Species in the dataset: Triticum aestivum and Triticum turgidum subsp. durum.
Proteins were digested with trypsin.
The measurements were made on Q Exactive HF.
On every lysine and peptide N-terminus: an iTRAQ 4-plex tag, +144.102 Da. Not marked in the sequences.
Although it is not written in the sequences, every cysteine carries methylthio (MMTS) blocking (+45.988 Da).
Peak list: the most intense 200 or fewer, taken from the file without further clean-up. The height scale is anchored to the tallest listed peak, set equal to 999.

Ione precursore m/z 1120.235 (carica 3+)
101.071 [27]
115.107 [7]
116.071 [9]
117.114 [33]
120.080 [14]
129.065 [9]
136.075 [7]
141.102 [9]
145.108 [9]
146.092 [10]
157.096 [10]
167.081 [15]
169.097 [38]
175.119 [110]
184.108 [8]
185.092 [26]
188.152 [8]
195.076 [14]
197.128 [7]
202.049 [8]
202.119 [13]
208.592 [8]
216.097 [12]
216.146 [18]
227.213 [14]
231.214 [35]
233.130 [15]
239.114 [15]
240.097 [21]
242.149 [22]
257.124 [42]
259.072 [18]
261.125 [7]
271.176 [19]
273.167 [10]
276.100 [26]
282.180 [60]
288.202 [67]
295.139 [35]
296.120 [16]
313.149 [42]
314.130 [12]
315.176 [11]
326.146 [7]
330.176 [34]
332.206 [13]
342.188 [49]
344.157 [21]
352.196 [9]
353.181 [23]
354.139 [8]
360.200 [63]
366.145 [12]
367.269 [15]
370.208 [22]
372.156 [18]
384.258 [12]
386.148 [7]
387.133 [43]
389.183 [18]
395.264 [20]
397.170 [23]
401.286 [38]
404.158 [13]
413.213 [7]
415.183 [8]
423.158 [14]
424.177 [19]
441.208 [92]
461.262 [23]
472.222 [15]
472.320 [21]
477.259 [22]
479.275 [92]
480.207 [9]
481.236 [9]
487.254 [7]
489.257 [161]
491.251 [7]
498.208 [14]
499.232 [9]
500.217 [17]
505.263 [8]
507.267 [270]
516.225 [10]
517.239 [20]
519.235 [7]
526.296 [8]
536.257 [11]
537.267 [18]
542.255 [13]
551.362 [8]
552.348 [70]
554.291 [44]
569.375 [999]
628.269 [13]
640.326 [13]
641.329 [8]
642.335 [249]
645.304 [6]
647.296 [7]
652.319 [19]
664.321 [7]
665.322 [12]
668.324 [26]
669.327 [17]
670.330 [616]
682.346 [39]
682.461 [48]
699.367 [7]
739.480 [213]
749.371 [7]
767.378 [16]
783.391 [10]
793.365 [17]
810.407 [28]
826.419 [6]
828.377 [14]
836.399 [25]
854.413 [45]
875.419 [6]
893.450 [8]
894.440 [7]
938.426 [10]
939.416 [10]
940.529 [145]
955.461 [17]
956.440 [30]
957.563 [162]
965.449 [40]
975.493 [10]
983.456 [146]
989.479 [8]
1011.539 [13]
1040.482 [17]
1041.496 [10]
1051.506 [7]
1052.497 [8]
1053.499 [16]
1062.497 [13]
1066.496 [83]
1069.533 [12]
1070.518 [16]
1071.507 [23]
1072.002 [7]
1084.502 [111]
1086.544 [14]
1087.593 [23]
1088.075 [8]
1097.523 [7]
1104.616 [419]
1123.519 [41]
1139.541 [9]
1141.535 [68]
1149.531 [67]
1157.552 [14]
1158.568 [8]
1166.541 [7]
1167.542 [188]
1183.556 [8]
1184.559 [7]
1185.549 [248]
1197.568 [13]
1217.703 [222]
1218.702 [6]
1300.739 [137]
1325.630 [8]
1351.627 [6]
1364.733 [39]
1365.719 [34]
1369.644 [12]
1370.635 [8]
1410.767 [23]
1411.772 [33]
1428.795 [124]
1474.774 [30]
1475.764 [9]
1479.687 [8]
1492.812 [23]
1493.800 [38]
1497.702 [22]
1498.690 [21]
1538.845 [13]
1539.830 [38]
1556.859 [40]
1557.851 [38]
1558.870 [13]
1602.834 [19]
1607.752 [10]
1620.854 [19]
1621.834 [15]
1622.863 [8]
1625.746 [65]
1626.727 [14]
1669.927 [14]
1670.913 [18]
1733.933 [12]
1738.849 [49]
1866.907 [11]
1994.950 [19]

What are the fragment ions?
y5 = 569.375, b5 = 670.330, y9 = 1104.616, b4 = 507.267, a5 = 642.335, b10 = 1185.549, y10 = 1217.703, y7 = 739.480, b10-H2O = 1167.542, b4-H2O = 489.257, b8 = 983.456, y8-NH3 = 940.529, y11-CH4SO = 1300.739, y12-CH4SO = 1428.795, b9 = 1084.502, y1 = 175.119, y8^2 = 479.275, int PSQQ = 441.208, b9-H2O = 1066.496, y5-NH3 = 552.348, y2 = 288.202, b14 = 1625.746, b3 = 360.200, int IPA = 282.180, b15 = 1738.849, b3-H2O = 342.188, y6 = 682.461, b7 = 854.413, int PSQQL = 554.291, int PSQ = 313.149, int QQ = 257.124, y13-CH4SO = 1556.859, b8-H2O = 965.449, y11 = 1364.733, int PSQQLQ = 682.346, y3 = 401.286, y13-CH4SO M+1 = 1557.851, int PA = 169.097, int PSQ-H2O = 295.139, reporter ion = 117.114, imm Q = 101.071, int PS = 185.092, int QM[Oxidation] = 276.100, b7-H2O = 836.399, int QL = 242.149, int QQL = 370.208, b13 = 1497.702, y4 = 472.320, int SQQ = 344.157, int LQQM[Oxidation] = 517.239, int IPAL = 395.264, b5-H2O = 652.319, y2-NH3 = 271.176, y13 = 1620.854, b17 = 1994.950, b1 = 216.146, int QM[Oxidation]I = 389.183, a8 = 955.461, b6 = 767.378, int YP-CO = 233.130, int PS-H2O = 167.081, y14-CH4SO = 1669.927, imm F = 120.080, a10 = 1157.552, int QQM[Oxidation] = 404.158, a3 = 332.206, y3-NH3 = 384.258, int SQ = 216.097, y14 = 1733.933, b12 = 1369.644, int FW[Dioxidation] = 366.145, b16 = 1866.907, int PSETT = 516.225, b14-H2O = 1607.752, int PS-CO = 157.096, b2 = 273.167, tag ion = 145.108, int PA-CO = 141.102, a1 = 188.152, b13-H2O = 1479.687, int PSET = 415.183, int YP = 261.125, reporter ion = 115.107, b6-H2O = 749.371, imm Y = 136.075, int SQQ-H2O = 326.146, b12-H2O = 1351.627, a7 = 826.419, y10 M+1 = 1218.702

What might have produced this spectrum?
AGSFYPSETTPSQQLQQM[Oxidation]IFW[Dioxidation]GIPALLR
Est. probability: 90%
Close rivals: n/a

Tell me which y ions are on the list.
y1, y2, y3, y4, y5, y6, y7, y8, y9, y10, y11, y13 and y14.